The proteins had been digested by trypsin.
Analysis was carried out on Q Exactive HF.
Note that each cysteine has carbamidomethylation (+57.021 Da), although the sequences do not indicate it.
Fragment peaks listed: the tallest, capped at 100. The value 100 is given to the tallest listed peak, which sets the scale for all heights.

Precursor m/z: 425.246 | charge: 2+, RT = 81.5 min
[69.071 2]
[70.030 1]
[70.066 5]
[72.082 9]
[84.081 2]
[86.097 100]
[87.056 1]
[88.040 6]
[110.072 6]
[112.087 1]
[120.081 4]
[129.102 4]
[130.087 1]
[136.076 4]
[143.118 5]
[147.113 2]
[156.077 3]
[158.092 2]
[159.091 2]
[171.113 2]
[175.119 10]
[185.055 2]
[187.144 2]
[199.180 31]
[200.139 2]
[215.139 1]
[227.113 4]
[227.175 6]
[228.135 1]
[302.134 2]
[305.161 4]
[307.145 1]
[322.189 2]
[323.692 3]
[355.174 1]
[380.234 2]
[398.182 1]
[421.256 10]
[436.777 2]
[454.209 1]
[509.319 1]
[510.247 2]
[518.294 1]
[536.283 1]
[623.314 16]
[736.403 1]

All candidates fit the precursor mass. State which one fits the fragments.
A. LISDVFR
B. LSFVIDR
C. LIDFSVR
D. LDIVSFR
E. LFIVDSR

Option A.

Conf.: 99%
Interpreted peaks:
m/z 72.08: imm. V
m/z 86.10: imm. L/I
m/z 88.04: imm. D
m/z 112.09: imm. R-NH3
m/z 120.08: imm. F
m/z 158.09: y1-NH3
m/z 175.12: y1
m/z 199.18: a2
m/z 227.18: b2
m/z 302.13: int SDV
m/z 305.16: y2-NH3
m/z 322.19: y2
m/z 421.26: y3
m/z 536.28: y4
m/z 623.31: y5
m/z 736.40: y6